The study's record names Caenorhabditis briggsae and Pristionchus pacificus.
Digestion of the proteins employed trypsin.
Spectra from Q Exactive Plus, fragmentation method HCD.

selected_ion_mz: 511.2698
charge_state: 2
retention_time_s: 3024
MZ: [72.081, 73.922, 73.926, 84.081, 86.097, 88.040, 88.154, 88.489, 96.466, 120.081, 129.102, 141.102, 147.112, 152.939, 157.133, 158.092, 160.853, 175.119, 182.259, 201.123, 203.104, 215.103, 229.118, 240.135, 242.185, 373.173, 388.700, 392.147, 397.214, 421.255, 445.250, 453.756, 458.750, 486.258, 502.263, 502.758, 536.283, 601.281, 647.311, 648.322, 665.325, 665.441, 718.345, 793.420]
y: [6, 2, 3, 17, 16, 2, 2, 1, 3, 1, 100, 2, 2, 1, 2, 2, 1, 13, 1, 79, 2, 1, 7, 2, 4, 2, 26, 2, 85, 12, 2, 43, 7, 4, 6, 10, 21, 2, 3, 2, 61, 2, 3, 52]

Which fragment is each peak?
175.12	y1
421.26	y3
536.28	y4
665.33	y5
793.42	y6
397.21	y6^2
453.76	y7^2
229.12	b2
486.26	b4
601.28	b5
158.09	y1-17
647.31	y5-18
388.70	y6-17^2
88.04	a1
201.12	a2
502.26	parent-18^2
502.76	parent-17^2
242.19	int(IK)
373.17	int(KED)
392.15	int(EDF)
72.08	Imm-V
84.08	Imm-K-17
86.10	Imm-L/I
120.08	Imm-F

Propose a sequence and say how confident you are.
* DIKEDFVR (0.99)